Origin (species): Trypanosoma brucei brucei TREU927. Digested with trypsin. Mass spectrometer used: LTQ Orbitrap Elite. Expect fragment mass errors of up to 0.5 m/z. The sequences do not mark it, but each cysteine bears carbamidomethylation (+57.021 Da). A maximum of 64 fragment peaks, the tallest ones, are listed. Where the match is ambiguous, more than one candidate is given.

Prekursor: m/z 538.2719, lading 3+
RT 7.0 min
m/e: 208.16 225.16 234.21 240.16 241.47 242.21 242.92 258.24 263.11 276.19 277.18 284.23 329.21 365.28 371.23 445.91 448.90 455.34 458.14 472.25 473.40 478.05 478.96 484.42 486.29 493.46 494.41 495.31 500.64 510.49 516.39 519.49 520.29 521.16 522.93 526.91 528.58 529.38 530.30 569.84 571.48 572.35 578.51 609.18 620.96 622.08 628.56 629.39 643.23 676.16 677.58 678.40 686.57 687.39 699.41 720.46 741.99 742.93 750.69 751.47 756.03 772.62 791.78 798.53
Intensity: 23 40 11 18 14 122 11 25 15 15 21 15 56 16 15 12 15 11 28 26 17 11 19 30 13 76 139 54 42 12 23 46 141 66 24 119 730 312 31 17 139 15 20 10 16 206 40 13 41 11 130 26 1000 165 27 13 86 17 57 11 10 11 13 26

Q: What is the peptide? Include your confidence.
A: LQETGGGRDAVAEPGR [99%]

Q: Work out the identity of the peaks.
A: y3 = 329.21, y6 = 628.56, y7 = 699.41, y12²⁺ = 571.48, y13²⁺ = 622.08, y14²⁺ = 686.57, y15²⁺ = 750.69, b2 = 242.21, b4 = 472.25, b10²⁺ = 493.46, b12²⁺ = 578.51, y14-H2O²⁺ = 677.58, b2-NH3 = 225.16, y6 13C = 629.39